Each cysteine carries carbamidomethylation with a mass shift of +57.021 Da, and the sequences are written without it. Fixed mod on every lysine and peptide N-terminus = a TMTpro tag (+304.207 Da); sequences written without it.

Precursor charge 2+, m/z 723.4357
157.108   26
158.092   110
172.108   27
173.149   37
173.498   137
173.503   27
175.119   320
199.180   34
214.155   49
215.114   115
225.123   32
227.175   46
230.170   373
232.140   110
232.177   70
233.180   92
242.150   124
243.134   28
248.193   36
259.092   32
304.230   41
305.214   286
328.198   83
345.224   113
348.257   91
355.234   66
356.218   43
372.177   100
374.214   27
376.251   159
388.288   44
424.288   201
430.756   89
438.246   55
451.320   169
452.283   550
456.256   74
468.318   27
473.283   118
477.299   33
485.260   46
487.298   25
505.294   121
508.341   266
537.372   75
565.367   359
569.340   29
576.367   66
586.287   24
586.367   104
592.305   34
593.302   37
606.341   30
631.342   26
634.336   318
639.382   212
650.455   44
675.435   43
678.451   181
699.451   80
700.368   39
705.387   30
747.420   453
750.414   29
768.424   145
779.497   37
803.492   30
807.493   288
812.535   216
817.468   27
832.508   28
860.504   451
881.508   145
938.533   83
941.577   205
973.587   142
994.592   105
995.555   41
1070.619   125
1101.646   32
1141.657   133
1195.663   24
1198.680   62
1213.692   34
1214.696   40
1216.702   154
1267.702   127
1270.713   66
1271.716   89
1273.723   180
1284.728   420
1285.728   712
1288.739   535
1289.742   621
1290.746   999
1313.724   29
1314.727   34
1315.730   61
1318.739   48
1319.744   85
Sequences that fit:
- AEELLIQLGR (confidence 99%)
Modifications: only the fixed ones
Calculated monoisotopic mass: 1444.8574 Da
Precursor mass error: -0.4 ppm
Matched intensity: 32%
Backbone bonds with an ion: 9 of 9
Source protein: Myosin heavy chain 14 (Myh14, A0A8I6A9A3)
Residues: 1140-1149
Residues whose order the peaks leave open: none
Peak annotations: b4 (747.420); b5 (860.504); y1 (175.119); b3 (634.336); intact tag (305.214); y7 (812.535); y8 (941.577); b1 (376.251); b6 (973.587); y9 (1070.619); b2 (505.294); y4 (473.283); y2-NH3 (215.114); y3 (345.224); y2 (232.140); y1-NH3 (158.092); y5 (586.367); int EEL (372.177); a1 (348.257); y3-NH3 (328.198); y6 (699.451); y4-NH3 (456.256); int LIQ (355.234); int EELL (485.260); int ELL (356.218); a2 (477.299); b7 (1101.646); a3 (606.341); y5-NH3 (569.340); a5 (832.508); int LLIQ (468.318); y1-H2O (157.108)

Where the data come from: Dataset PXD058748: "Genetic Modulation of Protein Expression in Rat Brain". The sample was taken from Rattus norvegicus. Sample conditions: material: whole brain. Peptides were generated by digestion with trypsin. Instrument: Orbitrap Fusion; fragmentation: HCD.